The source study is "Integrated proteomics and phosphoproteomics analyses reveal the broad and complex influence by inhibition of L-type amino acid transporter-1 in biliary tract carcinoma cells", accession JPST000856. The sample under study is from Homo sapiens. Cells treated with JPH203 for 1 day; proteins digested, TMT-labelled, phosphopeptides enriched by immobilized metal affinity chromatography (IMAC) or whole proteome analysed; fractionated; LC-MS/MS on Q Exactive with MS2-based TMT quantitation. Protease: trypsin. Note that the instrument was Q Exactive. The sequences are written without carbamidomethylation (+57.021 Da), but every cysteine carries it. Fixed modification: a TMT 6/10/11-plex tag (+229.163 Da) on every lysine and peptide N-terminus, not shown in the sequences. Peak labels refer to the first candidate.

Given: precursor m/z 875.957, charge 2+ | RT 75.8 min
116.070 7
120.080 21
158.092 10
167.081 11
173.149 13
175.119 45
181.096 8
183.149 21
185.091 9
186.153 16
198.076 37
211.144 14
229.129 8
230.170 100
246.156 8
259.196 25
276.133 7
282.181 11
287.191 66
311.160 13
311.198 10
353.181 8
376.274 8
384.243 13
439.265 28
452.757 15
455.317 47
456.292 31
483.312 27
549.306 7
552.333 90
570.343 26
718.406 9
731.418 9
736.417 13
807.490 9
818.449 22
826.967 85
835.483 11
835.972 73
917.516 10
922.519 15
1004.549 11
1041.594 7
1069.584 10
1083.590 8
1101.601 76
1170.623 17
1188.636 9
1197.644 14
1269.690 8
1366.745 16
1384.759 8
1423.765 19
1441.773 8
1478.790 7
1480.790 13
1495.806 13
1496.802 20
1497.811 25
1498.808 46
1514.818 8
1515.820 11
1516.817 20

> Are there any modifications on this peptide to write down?
Yes, specifically phosphorylation on S4.

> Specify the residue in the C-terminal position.
Arginine [R].

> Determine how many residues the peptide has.
It contains 14 residues.

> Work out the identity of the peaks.
m/z 175.119: y1+
m/z 246.156: y2+
m/z 456.292: y4+
m/z 731.418: y6+
m/z 818.449: y7+
m/z 917.516: y8+
m/z 1004.549: y9+
m/z 1101.601: y10+
m/z 287.191: b1+
m/z 384.243: b2+
m/z 483.312: b3+
m/z 158.092: y1-NH3+
m/z 229.129: y2-NH3+
m/z 439.265: y4-NH3+
m/z 1083.590: y10-H2O+
m/z 1170.623: y11-H3PO4+
m/z 1269.690: y12-H3PO4+
m/z 1366.745: y13-H3PO4+
m/z 552.333: b4-H3PO4+
m/z 736.417: b6-H3PO4+
m/z 835.483: b7-H3PO4+
m/z 922.519: b8-H3PO4+
m/z 1069.584: b9-H3PO4+
m/z 1197.644: b10-H3PO4+
m/z 259.196: a1+
m/z 455.317: a3+
m/z 826.967: parent-H3PO4++
m/z 167.081: int. PS-H2O
m/z 183.149: int. PL-CO
m/z 185.091: int. PS
m/z 211.144: int. PL
m/z 276.133: int. FQ
m/z 282.181: int. PLA
m/z 120.080: imm(F)
m/z 230.170: whole tag

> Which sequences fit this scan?
GPVS(+79.97)PSVSFQPLAR
Confidence: 0.98
Other possibilities: none

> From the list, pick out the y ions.
y1, y2, y4, y6, y7, y8, y9 and y10.

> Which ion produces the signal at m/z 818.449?
The identity of the m/z 818.449 peak is y7+: the last 7 residues (SFQPLAR), charge 1+.

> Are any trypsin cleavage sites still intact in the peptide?
No missed sites.